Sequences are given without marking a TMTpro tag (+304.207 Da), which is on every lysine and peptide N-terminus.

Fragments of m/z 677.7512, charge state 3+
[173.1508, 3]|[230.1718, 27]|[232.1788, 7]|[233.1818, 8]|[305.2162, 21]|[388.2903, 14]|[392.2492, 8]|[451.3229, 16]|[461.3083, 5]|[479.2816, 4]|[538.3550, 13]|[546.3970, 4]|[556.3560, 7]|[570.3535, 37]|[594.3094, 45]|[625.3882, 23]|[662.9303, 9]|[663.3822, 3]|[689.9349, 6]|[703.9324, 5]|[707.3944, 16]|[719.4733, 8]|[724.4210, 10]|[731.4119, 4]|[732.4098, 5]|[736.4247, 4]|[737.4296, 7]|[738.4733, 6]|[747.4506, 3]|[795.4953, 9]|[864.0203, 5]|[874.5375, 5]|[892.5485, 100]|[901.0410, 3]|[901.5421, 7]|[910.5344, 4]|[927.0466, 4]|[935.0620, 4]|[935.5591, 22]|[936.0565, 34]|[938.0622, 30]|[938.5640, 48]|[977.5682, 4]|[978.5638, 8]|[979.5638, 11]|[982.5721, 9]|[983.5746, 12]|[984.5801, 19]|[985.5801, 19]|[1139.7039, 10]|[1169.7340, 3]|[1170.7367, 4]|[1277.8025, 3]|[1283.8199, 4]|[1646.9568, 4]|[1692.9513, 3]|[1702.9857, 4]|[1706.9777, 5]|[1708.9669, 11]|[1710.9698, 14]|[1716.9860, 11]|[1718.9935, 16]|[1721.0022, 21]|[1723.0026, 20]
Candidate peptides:
1. SSDIKPGLSSK: very strong, 99%
Chemical formula: C71[13C]21H158N16[15N]6O27
Calculated monoisotopic mass: 2030.2193 Da
Mass error: +6.1 ppm
Matched intensity: 41%
Bonds covered: 10 of 10
Protein match: FMR1-interacting protein NUFIP2 (Nufip2, Q5F2E7)
Position in protein: 303-313
Protein's organism: Mus musculus
Order not fixed by the main ion series: none
Fragment matches:
* 451.3229 = y1
* 538.3550 = y2
* 625.3882 = y3
* 738.4733 = y4
* 795.4953 = y5
* 892.5485 = y6
* 662.9303 = y7++
* 719.4733 = y8++
* 392.2492 = b1
* 479.2816 = b2
* 594.3094 = b3
* 707.3944 = b4
* 1139.7039 = b5
* 570.3535 = b5++
* 703.9324 = b8++
* 747.4506 = b9++
* 874.5375 = y6-H2O
* 305.2162 = intact tag

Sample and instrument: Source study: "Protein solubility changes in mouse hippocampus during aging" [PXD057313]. Source organism: Mus musculus. Protease: trypsin. The spectra come from Orbitrap Exploris 480, and fragmentation was by HCD.